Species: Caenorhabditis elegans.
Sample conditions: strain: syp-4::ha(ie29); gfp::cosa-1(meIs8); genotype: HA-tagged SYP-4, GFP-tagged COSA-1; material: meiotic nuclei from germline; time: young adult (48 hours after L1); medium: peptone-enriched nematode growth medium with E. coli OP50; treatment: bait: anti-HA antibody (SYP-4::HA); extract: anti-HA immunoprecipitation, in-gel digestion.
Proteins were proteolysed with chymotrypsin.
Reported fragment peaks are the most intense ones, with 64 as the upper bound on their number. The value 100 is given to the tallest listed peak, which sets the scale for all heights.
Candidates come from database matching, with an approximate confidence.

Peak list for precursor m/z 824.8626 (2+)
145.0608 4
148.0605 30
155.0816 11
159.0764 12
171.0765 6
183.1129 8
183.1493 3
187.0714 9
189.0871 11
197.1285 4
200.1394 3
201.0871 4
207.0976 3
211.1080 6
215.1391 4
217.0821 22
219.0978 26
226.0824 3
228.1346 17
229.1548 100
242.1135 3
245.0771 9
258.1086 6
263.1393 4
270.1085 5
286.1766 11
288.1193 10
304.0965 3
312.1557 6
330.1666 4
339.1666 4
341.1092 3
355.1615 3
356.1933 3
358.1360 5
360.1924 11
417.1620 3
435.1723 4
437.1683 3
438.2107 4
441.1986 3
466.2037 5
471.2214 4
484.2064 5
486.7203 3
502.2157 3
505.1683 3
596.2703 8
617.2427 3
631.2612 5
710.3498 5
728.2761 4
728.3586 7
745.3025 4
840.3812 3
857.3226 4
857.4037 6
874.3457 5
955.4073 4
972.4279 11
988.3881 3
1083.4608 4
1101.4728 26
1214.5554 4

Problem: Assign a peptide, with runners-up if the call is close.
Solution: LNQDKEEDELTDAE
Conf.: high

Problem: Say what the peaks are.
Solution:
148.06  y1
200.14  a2
201.09  y2-18
211.11  b2-17
219.10  y2
228.13  b2
270.11  TDA-18 internal
288.12  TDA internal
312.16  LTD-18 internal
330.17  LTD internal
339.17  b3-17
356.19  b3
358.14  NQD internal
417.16  y4-18
435.17  y4
471.22  b4
486.72  b8^2+
502.22  DKEE internal
710.35  b6-18
728.36  b6
840.38  b7-17
857.40  b7
955.41  b8-17
972.43  b8
1083.46  b9-18
1101.47  b9
1214.56  b10